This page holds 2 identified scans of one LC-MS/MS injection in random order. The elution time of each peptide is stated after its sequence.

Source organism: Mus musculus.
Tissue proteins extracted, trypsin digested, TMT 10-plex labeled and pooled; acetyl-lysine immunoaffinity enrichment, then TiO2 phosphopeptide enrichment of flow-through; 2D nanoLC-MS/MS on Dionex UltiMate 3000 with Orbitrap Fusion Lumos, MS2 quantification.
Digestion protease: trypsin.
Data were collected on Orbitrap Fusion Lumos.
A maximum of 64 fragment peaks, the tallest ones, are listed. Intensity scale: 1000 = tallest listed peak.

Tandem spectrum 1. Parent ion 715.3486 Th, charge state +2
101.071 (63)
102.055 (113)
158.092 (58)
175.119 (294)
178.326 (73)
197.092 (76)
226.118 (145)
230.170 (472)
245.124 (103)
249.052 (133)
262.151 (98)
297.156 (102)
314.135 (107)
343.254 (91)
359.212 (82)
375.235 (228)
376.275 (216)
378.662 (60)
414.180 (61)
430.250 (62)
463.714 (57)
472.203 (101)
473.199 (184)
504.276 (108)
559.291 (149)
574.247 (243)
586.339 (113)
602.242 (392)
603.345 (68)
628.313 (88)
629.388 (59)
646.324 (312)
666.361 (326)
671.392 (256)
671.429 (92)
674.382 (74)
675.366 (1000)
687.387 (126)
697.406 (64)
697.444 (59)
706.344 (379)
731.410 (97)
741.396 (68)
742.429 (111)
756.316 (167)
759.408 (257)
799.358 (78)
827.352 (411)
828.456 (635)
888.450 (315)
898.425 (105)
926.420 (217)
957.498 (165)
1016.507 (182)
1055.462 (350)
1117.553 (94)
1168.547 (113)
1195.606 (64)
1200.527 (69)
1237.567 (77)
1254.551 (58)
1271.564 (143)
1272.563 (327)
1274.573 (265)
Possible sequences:
1. (+229.16)-Y(+79.97)EPGAVELSR: almost certain
Assigned peaks:
102.055  imm. E
158.092  y1-NH3
175.119  y1
226.118  int PGA
230.170  cleaved tag
245.124  y2-NH3
262.151  y2
375.235  y3
473.199  b1
504.276  y4
574.247  a2
602.242  b2
603.345  y5
666.361  parent-H3PO4²⁺
674.382  y6
706.344  parent-H2O²⁺
731.410  y7
756.316  b4
799.358  a5
827.352  b5
828.456  y8
898.425  a6
926.420  b6
957.498  y9
1055.462  b7
1168.547  b8
1237.567  b9-H2O
RT: 34.3 min

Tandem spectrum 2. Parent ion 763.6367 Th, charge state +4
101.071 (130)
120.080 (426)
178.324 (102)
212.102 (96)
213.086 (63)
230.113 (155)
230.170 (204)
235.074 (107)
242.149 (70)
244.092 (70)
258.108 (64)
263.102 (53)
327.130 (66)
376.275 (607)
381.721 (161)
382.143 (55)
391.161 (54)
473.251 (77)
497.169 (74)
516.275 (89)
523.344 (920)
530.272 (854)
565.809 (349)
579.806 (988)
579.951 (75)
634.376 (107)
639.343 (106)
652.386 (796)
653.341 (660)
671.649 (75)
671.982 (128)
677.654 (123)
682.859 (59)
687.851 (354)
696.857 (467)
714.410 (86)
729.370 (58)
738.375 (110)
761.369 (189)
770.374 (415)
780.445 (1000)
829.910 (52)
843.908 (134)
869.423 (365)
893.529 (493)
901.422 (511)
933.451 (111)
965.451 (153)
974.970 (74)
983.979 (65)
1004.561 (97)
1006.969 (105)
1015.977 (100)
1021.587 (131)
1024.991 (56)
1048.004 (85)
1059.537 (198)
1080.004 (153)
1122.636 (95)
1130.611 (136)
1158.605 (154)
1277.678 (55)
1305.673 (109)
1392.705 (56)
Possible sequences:
1. (+229.16)-RAGAEGSSNVFSM(+15.99)FDQTQIQEFK(+229.16): almost certain
Assigned peaks:
101.071  imm. Q
120.080  imm. F
212.102  int QT-H2O
230.113  int QT
230.170  cleaved tag
235.074  int SM(+15.99)
242.149  int QI
244.092  int DQ
258.108  int QE
263.102  int FD
376.275  y1
381.721  y4-H2O²⁺
382.143  int FSM(+15.99)
391.161  int FDQ
473.251  b8²⁺
497.169  int SM(+15.99)FD
523.344  y2
530.272  b9²⁺
579.806  b10²⁺
634.376  y3-H2O
652.386  y3
653.341  b11²⁺
687.851  b12-H2O²⁺
696.857  b12²⁺
714.410  b5
761.369  b13-H2O²⁺
770.374  b13²⁺
780.445  y4
843.908  b14²⁺
893.529  y5
901.422  b15²⁺
965.451  b16²⁺
1004.561  y6-NH3
1006.969  b17-H2O²⁺
1015.977  b17²⁺
1021.587  y6
1059.537  b9
1080.004  b18²⁺
1122.636  y7
1130.611  a10
1158.605  b10
1277.678  a11
1305.673  b11
1392.705  b12
RT: 65.5 min